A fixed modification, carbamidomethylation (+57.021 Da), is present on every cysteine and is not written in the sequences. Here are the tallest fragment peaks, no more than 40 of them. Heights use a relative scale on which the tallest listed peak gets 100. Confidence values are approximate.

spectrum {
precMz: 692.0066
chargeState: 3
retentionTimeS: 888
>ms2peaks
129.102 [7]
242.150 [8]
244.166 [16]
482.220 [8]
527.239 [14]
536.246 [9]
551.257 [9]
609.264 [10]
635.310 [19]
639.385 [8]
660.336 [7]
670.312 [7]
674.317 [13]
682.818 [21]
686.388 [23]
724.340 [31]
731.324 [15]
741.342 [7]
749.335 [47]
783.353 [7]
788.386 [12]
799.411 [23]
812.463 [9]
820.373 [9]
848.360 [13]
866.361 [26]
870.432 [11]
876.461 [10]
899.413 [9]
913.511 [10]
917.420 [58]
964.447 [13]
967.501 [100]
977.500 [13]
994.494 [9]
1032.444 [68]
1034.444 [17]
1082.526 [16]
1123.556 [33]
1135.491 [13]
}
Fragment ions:
- 244.166: y2 +PK
- 639.385: y6
- 799.411: y7 +C
- 967.501: y9 +PA
- 1082.526: y10 +D
- 788.386: y14^2
- 242.150: b2 +IQ
- 964.447: b17^2
- 129.102: y1-H2O
- 482.220: b4-NH3
- 724.340: b6-NH3
Matches:
1) IQEQLENHDPACGPLQPK | 90%
Modified residues: only the fixed ones | Precursor mass error: +1.5 ppm | Bond coverage: 8 of 17 | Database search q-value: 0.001 | Protein match: Uncharacterized protein (PPAR00522_LOCUS21968, A0A7S0VWS2) | Residues: 316-333 | Measured neutral mass: 2072.998 Da | Order not fixed by the main ion series: I1-Q2, E3-Q4, L5-H8, P10-A11, G13-Q16

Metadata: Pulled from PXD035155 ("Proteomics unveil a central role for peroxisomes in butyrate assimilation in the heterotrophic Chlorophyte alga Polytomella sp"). Source organism: Polytomella sp. SAG 198.80. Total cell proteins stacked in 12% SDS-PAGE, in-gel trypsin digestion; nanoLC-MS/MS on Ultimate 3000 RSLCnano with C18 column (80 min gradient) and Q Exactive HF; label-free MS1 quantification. The sample: strain: SAG 198.80; material: cells; medium: HBP medium with butyrate (1 gC/L); time: exponential growth phase. Digest: trypsin. Instrument = Q Exactive HF.